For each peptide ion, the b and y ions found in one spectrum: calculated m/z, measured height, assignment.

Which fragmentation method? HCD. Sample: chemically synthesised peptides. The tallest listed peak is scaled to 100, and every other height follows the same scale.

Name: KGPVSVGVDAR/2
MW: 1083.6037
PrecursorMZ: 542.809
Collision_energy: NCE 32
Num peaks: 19
175.1190 5 y1
186.1237 4 b2
246.1561 100 y2
361.1830 2 y3
382.2449 6 b4
450.2509 20 y9++
460.2514 1 y4
469.2769 3 b5
478.7616 3 y10++
517.2729 20 y5
568.3453 4 b6
616.3413 11 y6
625.3668 1 b7
703.3734 38 y7
724.4352 2 b8
802.4418 8 y8
839.4622 33 b9
899.4945 11 y9
956.5160 38 y10

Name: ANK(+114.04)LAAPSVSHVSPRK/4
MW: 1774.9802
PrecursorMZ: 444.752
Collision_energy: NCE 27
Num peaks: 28
147.1128 2 y1
186.0873 3 b2
214.6162 1 b3++
293.6872 1 y5++
306.6768 3 b5++
342.1954 2 b6++
362.2166 3 y6++
365.2086 51 y10+++
388.8876 2 y11+++
400.2667 2 y3
405.7327 4 y7++
428.2252 8 b3
455.2669 6 y8++
487.2987 12 y4
498.7829 23 y9++
530.9740 2 y14+++
541.3093 7 b4
547.3093 100 y10++
582.8278 20 y11++
586.3671 7 y5
612.3464 16 b5
618.3464 12 y12++
674.8884 2 y13++
683.3835 8 b6
723.4260 4 y6
810.4581 7 y7
909.5265 2 y8
996.5585 2 y9

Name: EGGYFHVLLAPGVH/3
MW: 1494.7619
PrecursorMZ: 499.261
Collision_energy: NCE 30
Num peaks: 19
156.0768 62 y1
187.0713 1 b2
205.1133 32 y4++
240.6319 5 y5++
244.0928 2 b3
255.1452 6 y2
312.1666 15 y3
409.2194 100 y4
471.7796 9 y9++
480.2565 31 y5
545.3138 6 y10++
593.3406 12 y6
621.3193 2 b12++
655.3562 5 y12++
683.8669 5 y13++
691.2834 1 b6
706.4246 9 y7
790.3519 2 b7
805.4930 6 y8

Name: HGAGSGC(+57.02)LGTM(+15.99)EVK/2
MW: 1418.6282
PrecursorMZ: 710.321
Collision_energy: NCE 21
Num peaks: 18
147.1128 21 y1
195.0876 100 b2
246.1812 57 y2
266.1248 50 b3
323.1462 14 b4
410.1783 14 b5
587.7344 29 b12++
637.2686 21 b13++
641.7919 100 y13++
680.3284 36 y6
740.3145 21 b8
793.4124 14 y7
1010.4645 14 y9
1154.5181 50 y11
1174.4615 57 b12
1225.5552 86 y12
1273.5300 43 b13
1282.5767 64 y13

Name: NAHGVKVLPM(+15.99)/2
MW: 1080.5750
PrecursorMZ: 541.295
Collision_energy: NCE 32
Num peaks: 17
166.0532 37 y1
186.0873 2 b2
263.1060 100 y2
323.1462 10 b3
376.1901 10 y3
380.1677 5 b4
448.7548 23 y8++
458.7718 2 b9++
479.2361 10 b5
484.2733 4 y9++
603.3535 2 y5
607.3311 5 b6
702.4219 2 y6
706.3995 9 b7
759.4433 8 y7
819.4835 25 b8
896.5023 3 y8

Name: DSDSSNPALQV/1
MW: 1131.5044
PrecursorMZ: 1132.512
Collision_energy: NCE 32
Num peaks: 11
203.0663 22 b2
246.1448 28 y2
318.0932 18 b3
359.2289 19 y3
405.1252 26 b4
527.3188 100 y5
606.2002 16 b6
703.2529 16 b7
774.2900 33 b8
887.3741 17 b9
1015.4327 13 b10

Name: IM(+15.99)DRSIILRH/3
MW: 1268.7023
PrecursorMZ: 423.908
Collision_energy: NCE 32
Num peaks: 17
156.0768 79 y1
261.1267 4 b2
266.6310 4 b4++
269.6766 2 y4++
310.1471 5 b5++
312.1779 12 y2
423.2311 4 b7++
425.2619 53 y3
447.7852 30 y7++
505.2987 42 y8++
538.3460 46 y4
578.8164 100 y9++
619.2868 19 b5
651.4301 9 y5
732.3709 19 b6
738.4621 11 y6
845.4550 5 b7